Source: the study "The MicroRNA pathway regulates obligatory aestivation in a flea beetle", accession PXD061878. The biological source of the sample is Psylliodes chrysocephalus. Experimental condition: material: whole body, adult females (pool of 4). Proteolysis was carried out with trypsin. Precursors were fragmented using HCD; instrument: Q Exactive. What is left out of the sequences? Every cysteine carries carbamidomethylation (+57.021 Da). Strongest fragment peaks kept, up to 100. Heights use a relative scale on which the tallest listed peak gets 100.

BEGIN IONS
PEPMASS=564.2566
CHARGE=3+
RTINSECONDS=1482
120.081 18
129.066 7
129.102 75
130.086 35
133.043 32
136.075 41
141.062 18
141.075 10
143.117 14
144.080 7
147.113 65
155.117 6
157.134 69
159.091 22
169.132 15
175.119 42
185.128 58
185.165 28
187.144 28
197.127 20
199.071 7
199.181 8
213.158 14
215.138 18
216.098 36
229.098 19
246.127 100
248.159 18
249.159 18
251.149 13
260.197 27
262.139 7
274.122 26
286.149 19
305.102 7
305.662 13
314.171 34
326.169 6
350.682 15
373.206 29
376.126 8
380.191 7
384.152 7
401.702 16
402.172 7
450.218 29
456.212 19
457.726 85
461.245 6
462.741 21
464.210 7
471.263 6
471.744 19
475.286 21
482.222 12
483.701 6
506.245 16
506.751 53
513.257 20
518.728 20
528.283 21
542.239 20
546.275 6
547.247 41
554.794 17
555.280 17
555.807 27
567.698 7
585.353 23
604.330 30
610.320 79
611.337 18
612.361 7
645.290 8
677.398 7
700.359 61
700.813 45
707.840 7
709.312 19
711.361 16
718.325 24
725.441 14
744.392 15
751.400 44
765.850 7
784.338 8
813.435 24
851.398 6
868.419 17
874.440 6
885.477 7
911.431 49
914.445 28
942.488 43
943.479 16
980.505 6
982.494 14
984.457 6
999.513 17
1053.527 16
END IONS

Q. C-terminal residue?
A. It is lysine (K).

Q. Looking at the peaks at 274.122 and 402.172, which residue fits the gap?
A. Gap of 128.050 observed, consistent with residue mass 128.059 for glutamine (Q).

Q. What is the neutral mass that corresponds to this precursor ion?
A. It is 1689.748 Da, since (m/z − 1.00728) × 3 gives that value.

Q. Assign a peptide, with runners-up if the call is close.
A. CLQYDHYTPPGPDK 0.99

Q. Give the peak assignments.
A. [(129.102, "y1-H2O"), (130.086, "y1-NH3"), (133.043, "a1"), (136.075, "Y immonium"), (147.113, "y1"), (246.127, "a2"), (262.139, "y2"), (274.122, "b2"), (305.662, "y6(2+)"), (402.172, "b3"), (464.210, "internal PPGPD"), (506.245, "y9(2+)"), (513.257, "y5"), (610.320, "y6"), (645.290, "y11(2+)"), (700.813, "y12-NH3(2+)"), (709.312, "y12(2+)"), (711.361, "y7"), (765.850, "y13(2+)"), (874.440, "y8")]

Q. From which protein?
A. Carboxylic ester hydrolase (PSYICH_LOCUS2120, A0A9P0CIA8), residues 83 to 96.